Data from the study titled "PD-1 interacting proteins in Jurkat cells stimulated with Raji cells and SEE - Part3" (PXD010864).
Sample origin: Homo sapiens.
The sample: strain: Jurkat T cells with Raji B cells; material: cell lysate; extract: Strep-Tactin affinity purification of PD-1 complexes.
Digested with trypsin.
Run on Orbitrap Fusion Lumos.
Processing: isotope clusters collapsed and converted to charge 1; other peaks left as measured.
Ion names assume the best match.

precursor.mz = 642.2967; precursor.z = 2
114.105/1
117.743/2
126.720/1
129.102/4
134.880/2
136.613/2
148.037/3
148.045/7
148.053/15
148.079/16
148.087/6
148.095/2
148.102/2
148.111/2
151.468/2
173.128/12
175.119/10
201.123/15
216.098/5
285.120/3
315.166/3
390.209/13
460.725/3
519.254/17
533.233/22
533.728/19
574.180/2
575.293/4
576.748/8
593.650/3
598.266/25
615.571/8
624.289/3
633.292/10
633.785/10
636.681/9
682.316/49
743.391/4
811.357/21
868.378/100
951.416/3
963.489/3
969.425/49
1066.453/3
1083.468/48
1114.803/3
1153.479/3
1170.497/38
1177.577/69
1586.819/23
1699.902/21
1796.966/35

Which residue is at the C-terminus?
That is arginine (R).

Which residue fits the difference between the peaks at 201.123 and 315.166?
Gap 114.043: asparagine (N), residue mass 114.043.

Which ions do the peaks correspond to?
173.128 a2 | 175.119 y1 | 201.123 b2 | 216.098 NT internal | 315.166 b3 | 390.209 y3 | 519.254 y4 | 533.233 y9-H2O++ | 533.728 y9-NH3++ | 576.748 y10-H2O++ | 633.292 p-H2O++ | 633.785 p-NH3++ | 682.316 y5 | 811.357 y6 | 868.378 y7 | 951.416 y8-H2O | 969.425 y8 | 1083.468 y9 | 1153.479 y10-NH3 | 1170.497 y10

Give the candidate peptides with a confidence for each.
LSNTGEYESQR
Match probability: 0.99
Next best: none found

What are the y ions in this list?
y1, y3, y4, y5, y6, y7, y8, y9 and y10.

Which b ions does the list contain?
b2 and b3.